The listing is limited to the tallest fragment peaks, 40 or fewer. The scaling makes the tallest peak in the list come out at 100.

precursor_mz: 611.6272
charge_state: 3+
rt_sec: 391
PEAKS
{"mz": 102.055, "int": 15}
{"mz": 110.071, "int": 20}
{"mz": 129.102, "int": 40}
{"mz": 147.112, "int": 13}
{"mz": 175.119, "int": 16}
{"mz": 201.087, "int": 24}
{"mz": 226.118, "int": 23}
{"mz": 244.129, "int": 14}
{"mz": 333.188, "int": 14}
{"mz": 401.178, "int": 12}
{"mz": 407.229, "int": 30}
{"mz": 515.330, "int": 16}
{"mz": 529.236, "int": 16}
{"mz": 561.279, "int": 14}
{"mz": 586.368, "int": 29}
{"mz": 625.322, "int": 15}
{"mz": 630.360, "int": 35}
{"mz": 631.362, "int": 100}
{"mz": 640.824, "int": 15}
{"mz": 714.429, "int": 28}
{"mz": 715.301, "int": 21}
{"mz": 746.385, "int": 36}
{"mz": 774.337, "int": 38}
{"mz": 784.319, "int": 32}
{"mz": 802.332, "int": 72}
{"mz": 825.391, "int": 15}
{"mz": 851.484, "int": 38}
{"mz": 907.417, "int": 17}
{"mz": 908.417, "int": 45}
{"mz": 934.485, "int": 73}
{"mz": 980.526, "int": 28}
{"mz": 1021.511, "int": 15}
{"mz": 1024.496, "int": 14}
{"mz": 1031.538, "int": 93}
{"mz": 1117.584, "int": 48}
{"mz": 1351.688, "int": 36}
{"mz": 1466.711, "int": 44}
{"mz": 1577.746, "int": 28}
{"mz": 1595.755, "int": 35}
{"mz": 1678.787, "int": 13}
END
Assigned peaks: y1 +K (147.112); y3 +PY (407.229); y8 (934.485); y9 +P (1031.538); b3 +RED (401.178); b4 +Q (529.236); b6 +EG (715.301); b7 +S (802.332); y1-H2O (129.102); b7-H2O (784.319); a7 (774.337); PPETSL internal (625.322); imm. E (102.055)
Best hit: REDQEGSPPETSLPYK
Chance of being right: 90%
Modified residues: none | Monoisotopic mass: 1831.8588 Da | Bonds covered: 7 of 15 | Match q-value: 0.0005 | Order not shown by the fragments: R1-D3, E5-G6, P9-L13, P14-Y15

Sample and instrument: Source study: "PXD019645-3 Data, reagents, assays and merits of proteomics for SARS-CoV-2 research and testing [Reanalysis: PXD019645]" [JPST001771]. Cell lysates digested, peptides fractionated into many fractions (possibly stable isotope labelled), analysed by LC-MS/MS on an Orbitrap Fusion Lumos; reanalysed with MaxQuant. Recorded for this sample: material: cells. Peptides were generated by digestion with trypsin. The mass spectrometer was Orbitrap Fusion Lumos.